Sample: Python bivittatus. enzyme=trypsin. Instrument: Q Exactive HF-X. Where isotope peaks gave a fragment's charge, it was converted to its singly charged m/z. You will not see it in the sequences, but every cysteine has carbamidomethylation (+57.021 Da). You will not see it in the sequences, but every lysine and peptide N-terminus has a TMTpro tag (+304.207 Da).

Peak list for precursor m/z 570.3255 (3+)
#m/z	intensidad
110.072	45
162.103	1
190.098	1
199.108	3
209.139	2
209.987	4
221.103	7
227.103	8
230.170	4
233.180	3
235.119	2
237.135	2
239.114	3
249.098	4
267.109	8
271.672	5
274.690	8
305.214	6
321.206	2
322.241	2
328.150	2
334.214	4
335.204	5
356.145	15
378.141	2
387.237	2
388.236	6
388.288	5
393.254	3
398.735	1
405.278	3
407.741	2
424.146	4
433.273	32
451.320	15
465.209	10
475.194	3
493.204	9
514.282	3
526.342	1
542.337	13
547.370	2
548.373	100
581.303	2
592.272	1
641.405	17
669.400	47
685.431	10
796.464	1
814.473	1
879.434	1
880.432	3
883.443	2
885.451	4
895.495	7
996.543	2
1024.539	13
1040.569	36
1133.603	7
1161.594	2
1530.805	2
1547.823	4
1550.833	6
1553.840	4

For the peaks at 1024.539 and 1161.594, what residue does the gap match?
The distance between the peaks is 137.055, which fits the residue mass of histidine (H), 137.059.

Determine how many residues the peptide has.
Residue count: 9.

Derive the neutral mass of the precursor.
1707.955 Da [(m/z − 1.00728) × 3].

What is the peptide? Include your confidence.
QHVPEEHPK (0.99)

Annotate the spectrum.
110.072 [immonium H]; 199.108 [internal-PE-CO]; 209.139 [internal-HV-CO]; 227.103 [internal-PE]; 235.119 [internal-HP]; 237.135 [internal-HV]; 239.114 [internal-EH-CO]; 249.098 [internal-EH-H2O]; 267.109 [internal-EH]; 274.690 [y2 2+]; 305.214 [tag ion]; 335.204 [b3 2+]; 356.145 [internal-PEE]; 398.735 [y4-H2O 2+]; 405.278 [a1]; 407.741 [y4 2+]; 433.273 [b1]; 451.320 [y1]; 493.204 [internal-PEEH]; 542.337 [a2]; 548.373 [y2]; 581.303 [b7 2+]; 641.405 [a3]; 669.400 [b3]; 685.431 [y3]; 796.464 [y4-H2O]; 814.473 [y4]; 895.495 [b5]; 996.543 [a6]; 1024.539 [b6]; 1040.569 [y6]; 1133.603 [a7]; 1161.594 [b7]

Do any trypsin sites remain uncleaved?
No site was missed.